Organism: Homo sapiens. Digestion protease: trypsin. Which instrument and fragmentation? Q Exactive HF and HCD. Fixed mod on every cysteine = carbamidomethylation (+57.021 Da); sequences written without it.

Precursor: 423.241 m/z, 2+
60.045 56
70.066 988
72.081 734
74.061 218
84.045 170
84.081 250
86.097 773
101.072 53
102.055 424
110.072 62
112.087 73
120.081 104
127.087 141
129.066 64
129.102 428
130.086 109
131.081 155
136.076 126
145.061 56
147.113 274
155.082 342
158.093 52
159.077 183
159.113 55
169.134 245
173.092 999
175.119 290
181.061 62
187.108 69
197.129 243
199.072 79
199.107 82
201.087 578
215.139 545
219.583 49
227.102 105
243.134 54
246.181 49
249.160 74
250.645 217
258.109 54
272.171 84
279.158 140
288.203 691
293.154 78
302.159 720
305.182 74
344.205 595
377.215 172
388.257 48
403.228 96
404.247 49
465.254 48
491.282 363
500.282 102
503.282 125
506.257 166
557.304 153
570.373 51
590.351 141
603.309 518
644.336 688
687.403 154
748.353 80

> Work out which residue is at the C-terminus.
Lysine (K)

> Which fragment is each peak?
60.045,Imm-S
70.066,Imm-P
72.081,Imm-V
74.061,a1
84.081,Imm-K-NH3
129.102,y1-H2O
130.086,y1-NH3
131.081,a2
147.113,y1
159.077,b2
305.182,y3
344.205,y7(2+)
404.247,y4
491.282,y5
590.351,y6
687.403,y7

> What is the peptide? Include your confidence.
1. TGPVSVGTK | 0.99

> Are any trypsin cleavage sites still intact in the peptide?
No, none.